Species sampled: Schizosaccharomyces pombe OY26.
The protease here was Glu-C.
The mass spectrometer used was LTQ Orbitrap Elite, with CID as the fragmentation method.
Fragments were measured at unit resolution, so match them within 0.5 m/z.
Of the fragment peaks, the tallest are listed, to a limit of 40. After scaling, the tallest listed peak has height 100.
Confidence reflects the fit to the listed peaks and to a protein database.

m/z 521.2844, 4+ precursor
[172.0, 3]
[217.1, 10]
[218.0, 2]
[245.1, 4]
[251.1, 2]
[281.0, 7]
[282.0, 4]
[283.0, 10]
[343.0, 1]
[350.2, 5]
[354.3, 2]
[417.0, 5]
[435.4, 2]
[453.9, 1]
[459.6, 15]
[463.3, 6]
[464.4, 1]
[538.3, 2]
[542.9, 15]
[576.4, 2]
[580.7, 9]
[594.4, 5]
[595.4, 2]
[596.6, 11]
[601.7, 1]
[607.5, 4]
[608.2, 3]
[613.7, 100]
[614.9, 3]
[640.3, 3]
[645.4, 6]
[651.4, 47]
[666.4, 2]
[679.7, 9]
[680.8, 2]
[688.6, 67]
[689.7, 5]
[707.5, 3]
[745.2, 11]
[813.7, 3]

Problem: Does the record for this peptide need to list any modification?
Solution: None.

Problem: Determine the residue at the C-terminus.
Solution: Glutamate, i.e. E.

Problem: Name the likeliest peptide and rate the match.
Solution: MIVLHLPSPKTAQQYRAE (near certain)

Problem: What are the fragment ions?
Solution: 613.7 is y16+++, 688.6 is y12++, 651.4 is y17+++, 542.9 is y14+++, 459.6 is y12+++, 745.2 is y13++, 596.6 is y10++, 217.1 is a2+, 580.7 is y15+++, 594.4 is b5+, 245.1 is b2+, 707.5 is b6+, 813.7 is y14++, 538.3 is y4+, 595.4 is b5+ 13C, 666.4 is y5+, 576.4 is b5-H2O+

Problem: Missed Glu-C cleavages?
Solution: None.

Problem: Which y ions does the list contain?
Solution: y4, y5, y10, y12, y13, y14, y15, y16 and y17.

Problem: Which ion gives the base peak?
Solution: m/z 613.7 represents y16+++, namely the last 16 residues (VLHLPSPKTAQQYRAE), charge 3+.